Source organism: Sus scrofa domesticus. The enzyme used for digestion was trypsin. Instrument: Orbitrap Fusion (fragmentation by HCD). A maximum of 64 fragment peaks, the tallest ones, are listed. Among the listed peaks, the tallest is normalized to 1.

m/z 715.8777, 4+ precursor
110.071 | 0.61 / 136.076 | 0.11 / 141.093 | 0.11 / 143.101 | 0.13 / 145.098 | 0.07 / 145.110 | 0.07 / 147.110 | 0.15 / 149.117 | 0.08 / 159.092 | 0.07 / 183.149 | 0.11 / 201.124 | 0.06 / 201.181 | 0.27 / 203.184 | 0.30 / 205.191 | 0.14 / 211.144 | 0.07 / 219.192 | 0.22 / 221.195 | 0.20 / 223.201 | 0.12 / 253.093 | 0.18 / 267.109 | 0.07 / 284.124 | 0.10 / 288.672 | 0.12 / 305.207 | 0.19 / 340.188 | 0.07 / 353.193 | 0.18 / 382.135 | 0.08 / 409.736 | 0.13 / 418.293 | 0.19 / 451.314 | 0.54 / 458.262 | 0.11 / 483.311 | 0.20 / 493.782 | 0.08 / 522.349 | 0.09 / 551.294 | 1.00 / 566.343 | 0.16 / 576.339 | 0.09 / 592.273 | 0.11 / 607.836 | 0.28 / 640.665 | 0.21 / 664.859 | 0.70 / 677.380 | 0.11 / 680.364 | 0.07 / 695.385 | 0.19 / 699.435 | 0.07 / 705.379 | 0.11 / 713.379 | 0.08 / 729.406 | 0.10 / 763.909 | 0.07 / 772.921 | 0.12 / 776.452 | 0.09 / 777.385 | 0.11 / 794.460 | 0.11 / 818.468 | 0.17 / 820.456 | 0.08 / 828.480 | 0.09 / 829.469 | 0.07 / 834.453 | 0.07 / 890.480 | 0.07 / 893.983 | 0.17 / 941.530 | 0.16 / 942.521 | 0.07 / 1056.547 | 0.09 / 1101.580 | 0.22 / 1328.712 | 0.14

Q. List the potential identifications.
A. (itraq8)-RDELPADLNPLEHDFVEDK(itraq8) - near certain

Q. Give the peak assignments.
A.
y_1+ 451.31
y_2+ 566.34
y_3+ 695.39
y_4+ 794.46
y_5+ 941.53
y_6+ 1056.55
b_2+ 576.34
b_2++ 288.67
b_3+ 705.38
b_3++ 353.19
b_4+ 818.47
b_4++ 409.74
b_5++ 458.26
b_6++ 493.78
b_7+ 1101.58
b_7++ 551.29
b_8++ 607.84
b_9+ 1328.71
b_9++ 664.86
b_10++ 713.38
b_12++ 834.45
b_14+++ 640.67
y_4-H2O+ 776.45
b_13-H2O++ 893.98
a_3+ 677.38
internal LP-CO 183.15
internal LP 211.14
internal HD 253.09
internal EH 267.11
internal PAD 284.12
internal ELP 340.19
internal EHD 382.14
internal PLEHD 592.27
H immonium 110.07